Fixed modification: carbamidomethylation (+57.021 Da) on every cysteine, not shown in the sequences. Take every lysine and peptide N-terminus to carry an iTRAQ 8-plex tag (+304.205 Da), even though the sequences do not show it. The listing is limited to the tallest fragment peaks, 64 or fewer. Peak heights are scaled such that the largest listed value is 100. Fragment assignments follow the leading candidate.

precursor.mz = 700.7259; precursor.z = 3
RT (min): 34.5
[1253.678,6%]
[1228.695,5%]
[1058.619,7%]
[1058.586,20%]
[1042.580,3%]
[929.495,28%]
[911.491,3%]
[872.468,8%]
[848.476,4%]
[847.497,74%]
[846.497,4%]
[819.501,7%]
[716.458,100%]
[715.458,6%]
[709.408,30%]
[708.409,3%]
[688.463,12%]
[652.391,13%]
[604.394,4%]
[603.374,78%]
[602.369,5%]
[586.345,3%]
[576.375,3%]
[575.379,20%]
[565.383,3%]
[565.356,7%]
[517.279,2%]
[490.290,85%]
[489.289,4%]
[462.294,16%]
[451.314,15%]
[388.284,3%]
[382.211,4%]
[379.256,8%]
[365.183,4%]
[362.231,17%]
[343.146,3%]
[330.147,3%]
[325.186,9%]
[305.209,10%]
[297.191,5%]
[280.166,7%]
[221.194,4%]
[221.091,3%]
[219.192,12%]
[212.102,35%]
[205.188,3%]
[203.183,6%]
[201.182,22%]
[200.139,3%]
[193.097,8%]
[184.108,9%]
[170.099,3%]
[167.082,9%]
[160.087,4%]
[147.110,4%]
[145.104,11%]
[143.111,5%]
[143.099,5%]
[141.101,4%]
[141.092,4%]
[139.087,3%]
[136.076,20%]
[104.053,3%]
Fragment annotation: 451.314 (y1), 565.356 (y2), 652.391 (y3), 709.408 (y4), 872.468 (y5), 929.495 (y6), 1042.580 (y7), 1253.678 (y9), 362.231 (b1), 490.290 (b2), 603.374 (b3), 716.458 (b4), 847.497 (b5), 1058.586 (b7), 1228.695 (b9), 911.491 (y6-H2O), 586.345 (b3-NH3), 462.294 (a2), 575.379 (a3), 688.463 (a4), 819.501 (a5), 184.108 (int(PN-CO)), 193.097 (int(GY-CO)), 212.102 (int(PN)), 221.091 (int(GY)), 325.186 (int(PNI)), 104.053 (imm(M)), 136.076 (imm(Y)), 305.209 (tag ion)
Best candidate: GQILMPNIGYGSNK
Probability correct: 0.99
Elemental formula: C79[13C]14H154N24[15N]2O26S
Precursor error: -4.8 ppm
Matched intensity: 78%
Bond coverage: 12 of 13
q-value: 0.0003
Protein: Large ribosomal subunit protein eL32 (Rpl32, P62911)
Observed mass: 2099.156 Da

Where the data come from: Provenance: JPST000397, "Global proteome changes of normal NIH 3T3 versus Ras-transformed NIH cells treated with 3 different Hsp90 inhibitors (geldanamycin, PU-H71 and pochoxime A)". Species: Mus musculus. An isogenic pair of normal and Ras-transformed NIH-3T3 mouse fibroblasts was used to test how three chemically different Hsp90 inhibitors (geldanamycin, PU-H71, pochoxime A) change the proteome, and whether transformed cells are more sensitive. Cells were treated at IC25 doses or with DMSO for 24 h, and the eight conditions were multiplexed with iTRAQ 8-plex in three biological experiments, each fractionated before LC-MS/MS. Recorded for this sample: material: cultured fibroblast cells; time: 24 h treatment; medium: DMEM with 10% fetal bovine serum; mixed in run: normal NIH-3T3 and Ras-transformed NIH-3T3 cells treated with vehicle (DMSO), geldanamycin, PU-H71 or pochoxime A. Digestion protease: trypsin. Tandem mass spectra were obtained on TripleTOF 5600.